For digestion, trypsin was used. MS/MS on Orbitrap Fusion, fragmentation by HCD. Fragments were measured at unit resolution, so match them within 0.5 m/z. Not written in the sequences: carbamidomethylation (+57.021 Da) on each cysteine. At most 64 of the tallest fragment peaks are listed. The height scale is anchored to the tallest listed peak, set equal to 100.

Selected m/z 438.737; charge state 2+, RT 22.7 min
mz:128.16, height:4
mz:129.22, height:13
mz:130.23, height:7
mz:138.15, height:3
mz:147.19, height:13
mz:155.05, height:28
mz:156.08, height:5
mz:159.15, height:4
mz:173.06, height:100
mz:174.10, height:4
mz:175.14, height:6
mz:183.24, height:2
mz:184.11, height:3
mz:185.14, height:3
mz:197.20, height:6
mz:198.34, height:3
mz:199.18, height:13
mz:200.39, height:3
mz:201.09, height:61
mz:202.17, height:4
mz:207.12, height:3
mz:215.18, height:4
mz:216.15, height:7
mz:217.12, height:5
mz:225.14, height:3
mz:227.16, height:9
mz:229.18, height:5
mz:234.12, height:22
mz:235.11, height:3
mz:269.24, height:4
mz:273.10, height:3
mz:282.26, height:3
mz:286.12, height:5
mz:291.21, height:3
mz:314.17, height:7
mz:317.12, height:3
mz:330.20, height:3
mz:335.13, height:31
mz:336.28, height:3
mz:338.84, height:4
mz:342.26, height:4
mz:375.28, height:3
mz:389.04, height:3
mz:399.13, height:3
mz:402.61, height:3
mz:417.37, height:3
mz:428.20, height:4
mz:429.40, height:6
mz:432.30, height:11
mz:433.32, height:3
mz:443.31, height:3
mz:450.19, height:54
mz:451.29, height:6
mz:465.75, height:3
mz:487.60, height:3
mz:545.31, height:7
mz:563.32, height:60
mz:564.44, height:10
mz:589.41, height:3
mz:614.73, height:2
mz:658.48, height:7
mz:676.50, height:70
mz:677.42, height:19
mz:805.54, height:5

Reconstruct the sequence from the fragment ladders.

From precursor m/z 438.737 and charge 2+, the neutral mass comes to 875.459 Da.

y-ion ladder, read starting at the C-terminus, from H2O plus a proton (19.018):
y1 147.19: +128.17 = K/Q
y2 234.12: +86.93 = S
y3 335.13: +101.01 = T
y4 450.19: +115.06 = D
y5 563.32: +113.13 = L/I
y6 676.50: +113.18 = L/I
The last y ion falls 199.97 short of MH+, which corresponds to a gap that fits A + E, or L/I + S, or T + V (order open)

b series, read from the N-terminus, beginning at a proton (1.007):
b2 201.09: +200.08 = a gap that fits A + E, or L/I + S, or T + V (order open)
b3 314.17: +113.08 = L/I

Reading, N- to C-terminus: [200.08 Da]LLDTS(K/Q) (unresolved stretches are given as masses). Each L may be isoleucine.

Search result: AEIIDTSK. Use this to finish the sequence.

The gap of 200.08 is AE, calculated 200.080.
The whole peptide comes to 875.460 Da, against 875.459 measured.

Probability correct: 0.99
Fragment matches: y1-H2O at 129.22, y1 at 147.19, a2 at 173.06, b2 at 201.09, y2-H2O at 216.15, y2 at 234.12, a3 at 286.12, b3 at 314.17, y3 at 335.13, y4-H2O at 432.30, y4-H2O+i at 433.32, y4 at 450.19, y4+i at 451.29, y5-H2O at 545.31, y5 at 563.32, y5+i at 564.44, y6-H2O at 658.48, y6 at 676.50, y6+i at 677.42